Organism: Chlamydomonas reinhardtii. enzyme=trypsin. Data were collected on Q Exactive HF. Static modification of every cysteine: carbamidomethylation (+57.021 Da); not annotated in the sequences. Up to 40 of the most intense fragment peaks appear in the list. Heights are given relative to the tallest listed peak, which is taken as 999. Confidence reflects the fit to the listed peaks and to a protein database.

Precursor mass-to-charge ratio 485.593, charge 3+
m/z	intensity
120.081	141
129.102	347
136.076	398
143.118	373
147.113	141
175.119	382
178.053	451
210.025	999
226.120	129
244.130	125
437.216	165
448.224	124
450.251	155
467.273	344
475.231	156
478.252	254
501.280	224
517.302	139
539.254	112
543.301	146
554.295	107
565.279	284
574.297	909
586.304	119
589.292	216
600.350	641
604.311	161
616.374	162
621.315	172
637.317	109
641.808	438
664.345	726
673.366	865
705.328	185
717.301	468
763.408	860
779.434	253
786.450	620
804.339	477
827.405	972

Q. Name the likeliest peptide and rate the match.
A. GLLTDKYVDM[Oxidation]KR
Match probability: 99%

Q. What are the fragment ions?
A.
- 175.119: y1
- 450.251: y3
- 565.279: y4
- 664.345: y5
- 827.405: y6
- 478.252: y7^2
- 501.280: y4-64
- 600.350: y5-64
- 763.408: y6-64
- 143.118: a2
- 136.076: imm. Y

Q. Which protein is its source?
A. Acyl-coenzyme A oxidase (CHLRE_05g232002v5, A0A2K3DRX6), residues 396 to 407.

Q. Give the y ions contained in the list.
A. y1, y3, y4, y5, y6 and y7.